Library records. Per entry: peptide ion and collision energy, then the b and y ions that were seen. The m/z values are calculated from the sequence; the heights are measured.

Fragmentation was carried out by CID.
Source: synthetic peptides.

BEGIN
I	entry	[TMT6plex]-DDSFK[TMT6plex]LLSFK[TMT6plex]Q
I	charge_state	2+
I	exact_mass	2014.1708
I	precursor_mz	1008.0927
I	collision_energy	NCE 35
mass,RA,label
345.197,0.06,b1+
460.224,0.14,b2+
504.334,0.09,y2+
526.295,0.01,b5++
547.256,0.02,b3+
639.379,0.03,b7++
651.403,0.10,y3+
661.434,0.05,y7++
682.895,0.02,b8++
694.325,0.03,b4+
734.968,0.06,y8++
738.435,0.25,y4+
756.429,0.04,b9++
778.484,1.00,y9++
835.998,0.83,y10++
851.519,0.16,y5+
935.058,0.95,b10++
964.603,0.15,y6+
1051.582,0.15,b5+
1164.667,0.15,b6+
1277.751,0.20,b7+
1321.861,0.05,y7+
1364.783,0.06,b8+
1468.929,0.02,y8+
1511.851,0.04,b9+
1555.961,0.12,y9+
1670.988,0.04,y10+
END

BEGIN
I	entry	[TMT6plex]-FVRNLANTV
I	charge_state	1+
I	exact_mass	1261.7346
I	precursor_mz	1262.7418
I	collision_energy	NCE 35
mass,RA,label
377.239,0.25,b1+
476.307,0.44,b2+
631.341,0.04,y6+
632.408,0.74,b3+
746.451,0.49,b4+
787.442,0.19,y7+
859.535,0.22,b5+
886.510,0.31,y8+
930.572,0.42,b6+
1044.615,1.00,b7+
1145.663,0.89,b8+
END

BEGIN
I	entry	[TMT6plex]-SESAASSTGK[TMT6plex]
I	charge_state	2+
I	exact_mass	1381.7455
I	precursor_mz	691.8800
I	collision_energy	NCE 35
mass,RA,label
317.202,0.28,b1+
376.276,0.39,y1+
433.297,0.53,y2+
446.245,0.79,b2+
533.277,0.49,b3+
534.345,0.57,y3+
604.314,0.85,b4+
621.377,0.71,y4+
675.351,0.98,b5+
708.409,0.95,y5+
762.383,0.44,b6+
779.446,0.88,y6+
849.415,0.24,b7+
850.483,0.51,y7+
937.515,1.00,y8+
950.463,0.12,b8+
1007.484,0.10,b9+
1066.558,0.33,y9+
END

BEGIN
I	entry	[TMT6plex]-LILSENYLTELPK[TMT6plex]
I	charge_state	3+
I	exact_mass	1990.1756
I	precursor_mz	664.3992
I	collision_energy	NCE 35
mass,RA,label
376.276,0.06,y1+
473.328,1.00,y2+
586.413,0.10,y3+
715.455,0.06,y4+
816.503,0.03,y5+
1175.687,0.03,b8+
END

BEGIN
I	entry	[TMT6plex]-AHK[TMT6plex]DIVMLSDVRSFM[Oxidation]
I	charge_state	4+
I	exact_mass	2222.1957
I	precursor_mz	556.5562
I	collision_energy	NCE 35
mass,RA,label
166.053,0.03,y1+
304.189,0.05,b4+++
313.122,0.03,y2+
328.165,0.03,y5++
341.883,0.14,b5+++
374.906,0.51,b6+++
385.679,0.03,y6++
398.266,0.03,b3++
400.154,0.05,y3+
418.586,0.89,b7+++
429.195,0.16,y7++
455.779,0.13,b4++
456.281,0.84,b8+++
485.737,0.71,y8++
512.321,0.34,b5++
523.634,1.00,b10+++
551.257,0.01,y9++
561.855,0.39,b6++
595.986,0.01,y13+++
600.791,0.03,y10++
608.690,0.09,b12+++
627.376,0.67,b7++
637.701,0.11,b13+++
641.672,0.04,y14+++
655.323,0.28,y5+
657.333,0.10,y11++
683.918,0.29,b8++
686.724,0.51,b14+++
714.847,0.03,y12++
727.434,0.03,b9++
770.350,0.27,y6+
784.947,0.19,b10++
857.382,0.44,y7+
970.466,0.08,y8+
1101.507,0.04,y9+
END

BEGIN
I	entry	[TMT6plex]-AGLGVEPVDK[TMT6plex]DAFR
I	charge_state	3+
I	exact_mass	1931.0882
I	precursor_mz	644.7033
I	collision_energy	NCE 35
mass,RA,label
301.207,0.04,b1+
322.187,0.02,y2+
358.229,0.07,b2+
393.224,0.45,y3+
433.258,0.48,y5++
471.313,0.06,b3+
490.772,0.06,y6++
508.251,0.02,y4+
528.334,0.13,b4+
588.832,0.82,y8++
627.403,0.16,b5+
653.354,0.01,y9++
702.888,0.02,y10++
712.929,0.04,b10++
731.399,0.10,y11++
756.445,0.44,b6+
770.443,1.00,b11++
787.941,0.03,y12++
805.961,0.14,b12++
816.451,0.08,y13++
853.498,0.04,b7+
865.509,0.12,y5+
879.496,0.23,b13++
952.567,0.02,b8+
980.536,0.02,y6+
1067.593,0.18,b9+
1176.657,0.05,y8+
1305.700,0.01,y9+
END

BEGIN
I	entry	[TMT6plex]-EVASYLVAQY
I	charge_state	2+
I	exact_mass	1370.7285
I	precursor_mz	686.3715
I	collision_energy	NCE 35
mass,RA,label
310.140,0.21,y2+
381.177,0.36,y3+
458.281,0.03,b2+
480.245,0.18,y4+
529.318,0.06,b3+
593.329,0.12,y5+
616.350,0.06,b4+
779.414,0.21,b5+
892.498,0.58,b6+
991.566,1.00,b7+
1062.603,0.52,b8+
END

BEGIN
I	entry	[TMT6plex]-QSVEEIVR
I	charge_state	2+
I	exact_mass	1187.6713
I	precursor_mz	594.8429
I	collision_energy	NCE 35
mass,RA,label
175.119,0.14,y1+
258.661,0.03,y4++
274.187,0.03,y2+
358.229,0.24,b1+
387.271,0.41,y3+
445.261,0.14,b2+
516.314,0.51,y4+
544.329,0.19,b3+
645.357,0.14,y5+
673.372,0.55,b4+
744.425,0.10,y6+
802.414,1.00,b5+
831.457,0.45,y7+
915.498,0.55,b6+
1014.567,0.37,b7+
END

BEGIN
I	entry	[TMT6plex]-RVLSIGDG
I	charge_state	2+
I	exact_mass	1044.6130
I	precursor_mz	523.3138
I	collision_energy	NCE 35
mass,RA,label
343.232,0.03,b4++
386.271,0.02,b1+
399.774,0.03,b5++
428.284,0.03,b6++
485.340,0.03,b2+
485.798,1.00,b7++
598.424,0.01,b3+
798.540,0.02,b5+
END

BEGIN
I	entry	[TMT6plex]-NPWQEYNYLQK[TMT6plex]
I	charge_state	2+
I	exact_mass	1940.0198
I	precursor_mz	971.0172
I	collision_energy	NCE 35
mass,RA,label
344.213,0.39,b1+
376.276,0.27,y1+
441.266,0.06,b2+
504.334,0.19,y2+
529.298,0.02,y6++
617.418,0.28,y3+
627.345,0.16,b3+
657.848,0.01,y8++
750.888,0.02,y9++
755.404,0.25,b4+
780.482,0.23,y4+
799.414,0.20,y10++
884.446,0.38,b5+
894.525,0.28,y5+
1047.510,0.16,b6+
1057.588,0.40,y6+
1161.553,0.15,b7+
1186.631,0.33,y7+
1314.689,0.27,y8+
1324.616,0.20,b8+
1437.700,0.22,b9+
1500.768,0.06,y9+
1565.759,0.26,b10+
1597.821,1.00,y10+
END